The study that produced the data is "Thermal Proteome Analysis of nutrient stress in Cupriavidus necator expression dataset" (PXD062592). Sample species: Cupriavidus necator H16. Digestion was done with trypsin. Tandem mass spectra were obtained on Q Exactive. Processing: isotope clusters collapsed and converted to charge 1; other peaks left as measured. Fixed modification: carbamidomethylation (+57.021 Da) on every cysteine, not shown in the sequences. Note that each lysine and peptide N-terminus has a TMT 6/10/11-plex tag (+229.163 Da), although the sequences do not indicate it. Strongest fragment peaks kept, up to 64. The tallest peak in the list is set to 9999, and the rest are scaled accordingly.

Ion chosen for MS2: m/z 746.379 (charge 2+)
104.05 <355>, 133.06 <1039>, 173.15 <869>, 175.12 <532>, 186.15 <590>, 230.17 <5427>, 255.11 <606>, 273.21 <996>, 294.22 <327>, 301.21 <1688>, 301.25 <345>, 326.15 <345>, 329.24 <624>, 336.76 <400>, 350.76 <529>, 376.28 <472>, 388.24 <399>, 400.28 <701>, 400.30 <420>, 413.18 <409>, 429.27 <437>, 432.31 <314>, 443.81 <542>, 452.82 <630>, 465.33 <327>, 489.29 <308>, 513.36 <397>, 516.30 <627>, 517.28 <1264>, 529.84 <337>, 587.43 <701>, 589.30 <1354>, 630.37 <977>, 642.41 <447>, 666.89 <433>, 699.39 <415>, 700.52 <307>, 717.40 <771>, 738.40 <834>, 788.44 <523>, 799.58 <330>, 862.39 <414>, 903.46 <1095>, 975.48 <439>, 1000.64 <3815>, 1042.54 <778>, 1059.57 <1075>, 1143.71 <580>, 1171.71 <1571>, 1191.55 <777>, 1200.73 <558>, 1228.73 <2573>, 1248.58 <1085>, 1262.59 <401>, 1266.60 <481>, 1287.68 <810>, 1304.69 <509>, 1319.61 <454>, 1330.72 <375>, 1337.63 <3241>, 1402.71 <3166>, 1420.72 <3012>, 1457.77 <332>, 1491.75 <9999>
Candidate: ASEISADRVEDA (confidence 0.99)
Modifications: only the fixed ones
Calculated mass: 1490.7416 Da
Share of listed intensity explained: 49%
Cleavages seen: 10 of 11
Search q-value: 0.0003
From protein: 30S ribosomal protein S1 (rpsA, Q0KDH6)
Location: 485-496
Specificity: one end was not made by the enzyme
Order taken from the database: V9-E10
Explained peaks: 230.17 cleaved tag | 273.21 a1 | 301.21 b1 | 388.24 b2 | 489.29 a3 | 517.28 b3 | 589.30 y5 | 630.37 b4 | 699.39 b5-18 | 717.40 b5 | 788.44 b6 | 862.39 y8 | 903.46 b7 | 975.48 y9 | 1042.54 b8-17 | 1059.57 b8 | 1191.55 y11 | 1287.68 b10 | 1402.71 b11 | 1491.75 precursor